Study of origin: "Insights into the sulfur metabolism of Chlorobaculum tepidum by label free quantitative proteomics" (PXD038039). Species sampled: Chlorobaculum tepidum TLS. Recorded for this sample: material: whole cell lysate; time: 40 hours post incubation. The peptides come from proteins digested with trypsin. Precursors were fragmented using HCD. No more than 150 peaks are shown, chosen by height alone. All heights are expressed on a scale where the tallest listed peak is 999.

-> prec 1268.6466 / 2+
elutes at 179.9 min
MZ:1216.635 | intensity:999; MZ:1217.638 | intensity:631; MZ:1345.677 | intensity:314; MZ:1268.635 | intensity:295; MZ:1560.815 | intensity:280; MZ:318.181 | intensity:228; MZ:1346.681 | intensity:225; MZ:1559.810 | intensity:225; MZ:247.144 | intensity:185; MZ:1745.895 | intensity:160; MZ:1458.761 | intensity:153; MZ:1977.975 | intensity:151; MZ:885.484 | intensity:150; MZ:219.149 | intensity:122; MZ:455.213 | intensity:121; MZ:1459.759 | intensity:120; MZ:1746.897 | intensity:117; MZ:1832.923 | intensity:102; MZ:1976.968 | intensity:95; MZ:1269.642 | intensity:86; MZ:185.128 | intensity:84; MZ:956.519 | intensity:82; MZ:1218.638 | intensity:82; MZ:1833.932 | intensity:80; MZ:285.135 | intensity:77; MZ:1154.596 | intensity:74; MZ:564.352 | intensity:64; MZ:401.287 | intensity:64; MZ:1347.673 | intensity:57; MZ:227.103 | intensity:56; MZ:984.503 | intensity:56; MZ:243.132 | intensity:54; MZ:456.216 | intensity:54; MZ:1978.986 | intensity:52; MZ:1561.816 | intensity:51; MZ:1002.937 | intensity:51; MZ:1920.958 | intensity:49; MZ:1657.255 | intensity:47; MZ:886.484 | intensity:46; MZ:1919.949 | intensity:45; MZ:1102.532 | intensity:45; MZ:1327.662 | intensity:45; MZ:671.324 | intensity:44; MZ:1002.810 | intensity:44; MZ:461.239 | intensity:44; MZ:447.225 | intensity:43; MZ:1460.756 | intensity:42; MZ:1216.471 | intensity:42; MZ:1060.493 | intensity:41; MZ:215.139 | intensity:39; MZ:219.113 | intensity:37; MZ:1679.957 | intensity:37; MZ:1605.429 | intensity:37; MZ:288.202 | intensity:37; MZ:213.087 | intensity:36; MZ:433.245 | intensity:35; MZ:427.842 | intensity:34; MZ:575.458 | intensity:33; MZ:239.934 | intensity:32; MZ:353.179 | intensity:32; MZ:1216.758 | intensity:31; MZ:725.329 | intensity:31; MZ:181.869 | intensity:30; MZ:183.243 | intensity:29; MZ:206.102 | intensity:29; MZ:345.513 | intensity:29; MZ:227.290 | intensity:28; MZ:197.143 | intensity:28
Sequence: VFALEGSSWTLEPYAGYTYLLR 98%
Modified residues: none
Error: +4.0 ppm
Intensity explained: 81%
Bond coverage: 15 of 21
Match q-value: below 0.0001
Source protein: TonB-dependent receptor-related protein (CT0935, Q8KDV9)
Residues: 536-557
Order not shown by the fragments: V1-F2, L4-E5, P13-Y14, G16-T18, L21-R22
Labelled peaks:
1216.635: y(10)
1217.638: y(10) 13C
1345.677: y(11)
1268.635: precursor++
1560.815: y(13) 13C
318.181: b(3)
1346.681: y(11) 13C
1559.810: y(13)
247.144: b(2)
1745.895: y(14)
1458.761: y(12)
1977.975: y(17) 13C
885.484: y(7)
219.149: a(2)
1459.759: y(12) 13C
1746.897: y(14) 13C
1832.923: y(15)
1976.968: y(17)
185.128: int AL
956.519: y(8)
1218.638: y(10) 13C2
1833.932: y(15) 13C
564.352: y(4)
401.287: y(3)
1347.673: y(11) 13C2
227.103: int EP
243.132: int LE
1978.986: y(17) 13C2
1561.816: y(13) 13C2
1920.958: y(16) 13C
886.484: y(7) 13C
1919.949: y(16)
1327.662: y(11)-H2O
461.239: int FALE
1460.756: y(12) 13C2
215.139: int TL
219.113: int FA
288.202: y(2)